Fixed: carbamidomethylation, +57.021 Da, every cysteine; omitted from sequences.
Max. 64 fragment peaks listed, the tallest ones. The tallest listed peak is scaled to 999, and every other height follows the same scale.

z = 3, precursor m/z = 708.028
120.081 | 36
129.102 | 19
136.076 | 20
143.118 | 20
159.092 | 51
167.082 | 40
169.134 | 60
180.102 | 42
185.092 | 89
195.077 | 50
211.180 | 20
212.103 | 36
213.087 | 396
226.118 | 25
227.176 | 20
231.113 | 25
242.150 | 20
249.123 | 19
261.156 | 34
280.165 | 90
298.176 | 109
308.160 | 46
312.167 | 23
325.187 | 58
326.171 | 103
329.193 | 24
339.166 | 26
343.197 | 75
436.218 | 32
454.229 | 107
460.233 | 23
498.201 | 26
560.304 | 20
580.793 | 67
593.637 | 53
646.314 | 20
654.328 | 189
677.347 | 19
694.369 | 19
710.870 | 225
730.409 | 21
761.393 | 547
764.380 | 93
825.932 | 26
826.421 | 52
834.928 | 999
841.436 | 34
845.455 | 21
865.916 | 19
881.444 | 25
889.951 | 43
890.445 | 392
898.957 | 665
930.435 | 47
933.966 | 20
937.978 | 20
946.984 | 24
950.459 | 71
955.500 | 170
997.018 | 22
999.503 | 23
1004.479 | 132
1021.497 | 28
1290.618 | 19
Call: (+26)-EGLQFTLFRPFNWMGPR
Match probability: 0.55
Observed mass: 2121.062 Da
Peak identities:
120.081	imm. F
159.092	imm. W
185.092	a(2)
195.077	b(2)-H2O
213.087	b(2)
231.113	internal-FT-H2O
242.150	internal-LQ
249.123	internal-FT
298.176	a(3)
308.160	b(3)-H2O
312.167	y(3)-NH3
326.171	b(3)
329.193	y(3)
436.218	b(4)-H2O
454.229	b(4)
460.233	y(4)
580.793	y(9)^2
646.314	y(5)
654.328	y(10)^2
710.870	y(11)^2
761.393	y(12)^2
826.421	y(13)-NH3^2
834.928	y(13)^2
889.951	y(14)-H2O^2
890.445	y(14)-NH3^2
898.957	y(14)^2
946.984	y(15)-NH3^2
955.500	y(15)^2
1004.479	y(8)
1290.618	y(10)-NH3

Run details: The protease used was trypsin. Data were collected on Orbitrap Fusion Lumos.